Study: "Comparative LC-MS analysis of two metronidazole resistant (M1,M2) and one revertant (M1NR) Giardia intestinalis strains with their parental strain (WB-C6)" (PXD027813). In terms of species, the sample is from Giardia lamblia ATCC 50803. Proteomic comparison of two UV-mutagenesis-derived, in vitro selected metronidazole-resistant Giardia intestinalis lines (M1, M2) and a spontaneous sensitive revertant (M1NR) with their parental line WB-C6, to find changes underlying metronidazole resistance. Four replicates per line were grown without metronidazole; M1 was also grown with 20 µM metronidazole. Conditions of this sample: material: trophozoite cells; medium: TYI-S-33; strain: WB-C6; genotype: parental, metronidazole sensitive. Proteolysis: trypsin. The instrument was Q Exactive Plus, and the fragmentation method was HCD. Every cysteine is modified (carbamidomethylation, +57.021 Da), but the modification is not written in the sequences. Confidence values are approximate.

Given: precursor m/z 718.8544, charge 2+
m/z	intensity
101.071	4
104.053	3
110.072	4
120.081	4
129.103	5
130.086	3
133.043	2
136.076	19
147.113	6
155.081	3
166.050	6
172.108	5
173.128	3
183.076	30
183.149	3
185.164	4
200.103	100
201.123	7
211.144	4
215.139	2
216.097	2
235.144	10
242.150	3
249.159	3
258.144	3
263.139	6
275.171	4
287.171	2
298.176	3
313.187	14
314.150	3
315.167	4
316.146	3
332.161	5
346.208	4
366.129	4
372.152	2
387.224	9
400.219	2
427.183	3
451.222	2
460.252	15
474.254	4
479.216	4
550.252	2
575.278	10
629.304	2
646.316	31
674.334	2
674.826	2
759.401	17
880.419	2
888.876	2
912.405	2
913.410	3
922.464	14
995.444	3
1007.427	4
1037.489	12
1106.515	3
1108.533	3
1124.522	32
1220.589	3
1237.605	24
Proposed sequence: AQLSDYIADNAQK
Chance of being right: 0.99
Mass error: -0.1 ppm | Intensity explained: 76% | Bond coverage: 11 of 12 | Protein match: Axoneme-associated protein GASP-180 (GL50803_0016745, A8BBT5) | Residues: 382-394 | Precursor neutral mass: 1435.694 Da | Order not fixed by the main ion series: A1-Q2
Annotated peaks: {"200.103": "b2", "1124.522": "y10", "646.316": "y6", "183.076": "b2-NH3", "1237.605": "y11", "136.076": "imm(Y)", "759.401": "y7", "460.252": "y4", "313.187": "b3", "922.464": "y8", "1037.489": "y9", "575.278": "y5", "201.123": "internal-LS", "147.113": "y1", "129.103": "y1-H2O", "172.108": "a2", "366.129": "internal-SDY", "346.208": "y3", "275.171": "y2", "479.216": "internal-LSDY", "101.071": "imm(Q)", "258.144": "y2-NH3", "173.128": "internal-LS-CO", "130.086": "y1-NH3", "1106.515": "y10-H2O", "1220.589": "y11-NH3", "242.150": "internal-QL", "372.152": "internal-ADNA", "674.826": "y12-NH3^2+", "674.334": "y12-H2O^2+", "400.219": "b4"}